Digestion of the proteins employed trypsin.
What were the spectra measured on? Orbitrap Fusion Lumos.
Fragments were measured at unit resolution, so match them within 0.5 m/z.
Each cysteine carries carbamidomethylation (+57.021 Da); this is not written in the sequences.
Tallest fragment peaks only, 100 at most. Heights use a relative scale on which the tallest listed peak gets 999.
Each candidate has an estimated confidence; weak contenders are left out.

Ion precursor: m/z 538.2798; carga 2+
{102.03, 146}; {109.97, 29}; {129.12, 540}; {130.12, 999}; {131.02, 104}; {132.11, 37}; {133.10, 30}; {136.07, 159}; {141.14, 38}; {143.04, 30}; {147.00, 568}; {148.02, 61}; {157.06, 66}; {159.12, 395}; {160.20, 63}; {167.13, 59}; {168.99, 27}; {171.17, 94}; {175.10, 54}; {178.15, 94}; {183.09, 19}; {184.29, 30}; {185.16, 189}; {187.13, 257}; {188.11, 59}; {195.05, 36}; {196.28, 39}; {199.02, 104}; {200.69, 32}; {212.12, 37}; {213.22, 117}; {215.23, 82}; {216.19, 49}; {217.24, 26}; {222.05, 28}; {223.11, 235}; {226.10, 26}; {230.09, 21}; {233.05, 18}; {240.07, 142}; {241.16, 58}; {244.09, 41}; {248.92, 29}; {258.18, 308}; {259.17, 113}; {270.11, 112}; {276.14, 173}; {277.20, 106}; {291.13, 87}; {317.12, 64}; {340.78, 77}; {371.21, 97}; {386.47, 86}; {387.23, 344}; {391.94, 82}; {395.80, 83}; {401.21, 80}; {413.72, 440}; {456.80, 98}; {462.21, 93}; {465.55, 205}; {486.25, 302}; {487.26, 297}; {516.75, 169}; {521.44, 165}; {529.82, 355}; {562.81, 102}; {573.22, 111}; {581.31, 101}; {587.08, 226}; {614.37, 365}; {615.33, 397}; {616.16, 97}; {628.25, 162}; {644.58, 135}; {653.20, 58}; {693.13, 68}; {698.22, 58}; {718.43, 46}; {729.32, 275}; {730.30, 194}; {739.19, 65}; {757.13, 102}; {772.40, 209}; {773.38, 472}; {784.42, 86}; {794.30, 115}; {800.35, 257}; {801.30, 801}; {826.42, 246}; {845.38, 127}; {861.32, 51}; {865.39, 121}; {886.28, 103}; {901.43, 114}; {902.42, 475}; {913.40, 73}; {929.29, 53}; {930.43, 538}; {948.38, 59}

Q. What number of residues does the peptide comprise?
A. Number of residues: 8.

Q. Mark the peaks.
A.
y1: 147.00
y2: 276.14
y3: 462.21
y6: 861.32
b2: 215.23
b3: 371.21
b4: 486.25
b5: 614.37
b6: 800.35
b7: 929.29
y1-H2O: 129.12
y4-NH3: 573.22
a2: 187.13
imm. W: 159.12

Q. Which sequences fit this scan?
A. TLRDQWEK (99%)

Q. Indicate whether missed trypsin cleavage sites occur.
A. After R3; 1 in total.

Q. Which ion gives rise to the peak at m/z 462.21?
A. m/z 462.21 is due to y3, that is, the last 3 residues (WEK), charge 1+.

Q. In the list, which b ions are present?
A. b2, b3, b4, b5, b6 and b7.